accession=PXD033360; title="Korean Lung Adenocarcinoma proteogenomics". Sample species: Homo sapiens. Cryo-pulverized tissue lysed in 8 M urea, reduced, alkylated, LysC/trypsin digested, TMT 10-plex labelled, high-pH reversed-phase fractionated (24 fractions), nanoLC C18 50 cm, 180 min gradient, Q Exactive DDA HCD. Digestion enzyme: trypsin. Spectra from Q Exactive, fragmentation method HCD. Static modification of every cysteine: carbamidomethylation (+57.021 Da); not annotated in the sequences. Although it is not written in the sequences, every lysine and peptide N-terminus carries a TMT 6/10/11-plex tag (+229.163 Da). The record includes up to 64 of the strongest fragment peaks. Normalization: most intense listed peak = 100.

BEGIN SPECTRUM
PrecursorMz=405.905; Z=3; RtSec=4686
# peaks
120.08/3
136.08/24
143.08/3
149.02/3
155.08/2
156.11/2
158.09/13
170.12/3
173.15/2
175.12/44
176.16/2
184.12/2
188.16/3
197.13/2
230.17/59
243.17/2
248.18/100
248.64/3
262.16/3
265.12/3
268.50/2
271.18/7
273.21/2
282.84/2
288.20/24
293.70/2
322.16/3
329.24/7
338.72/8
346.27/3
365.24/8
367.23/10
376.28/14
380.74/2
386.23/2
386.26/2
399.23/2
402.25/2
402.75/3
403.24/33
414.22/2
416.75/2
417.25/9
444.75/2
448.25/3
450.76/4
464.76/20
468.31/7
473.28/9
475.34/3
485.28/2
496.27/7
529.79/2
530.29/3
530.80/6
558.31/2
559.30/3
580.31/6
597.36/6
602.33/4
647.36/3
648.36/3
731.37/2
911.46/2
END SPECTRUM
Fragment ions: 175.12 (y1+ +R), 288.20 (y2+ +I), 402.25 (y3+ +N), 473.28 (y4+ +A), 602.33 (y5+ +E), 731.37 (y6+ +E), 329.24 (b1+ +V), 243.17 (b2++ +R), 464.76 (b6++), 158.09 (y1-NH3+), 271.18 (y2-NH3+), 468.31 (b2-NH3+), 597.36 (b3-NH3+), 230.17 (intact tag)
Rank 1: VREEANIR (0.99)
Elemental formula: C48[13C]4H91N16[15N]O16; Calculated monoisotopic mass: 1214.6934 Da; Share of listed intensity explained: 39%; Bond coverage: 7 of 7; Order taken from the database: none